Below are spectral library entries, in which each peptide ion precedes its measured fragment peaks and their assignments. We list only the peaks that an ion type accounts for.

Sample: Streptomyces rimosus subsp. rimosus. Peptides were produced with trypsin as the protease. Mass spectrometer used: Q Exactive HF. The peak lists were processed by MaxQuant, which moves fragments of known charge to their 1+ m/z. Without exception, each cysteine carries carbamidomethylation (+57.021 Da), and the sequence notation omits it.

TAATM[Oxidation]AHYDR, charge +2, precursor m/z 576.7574
```text
110.072,1000 (immonium H)
112.088,174 (immonium R-NH3)
145.097,363 (a2)
173.092,474 (b2)
175.120,830 (y1)
244.129,113 (b3)
453.208,169 (y3)
590.271,113 (y4)
661.308,166 (y5)
```
Conf.: 99%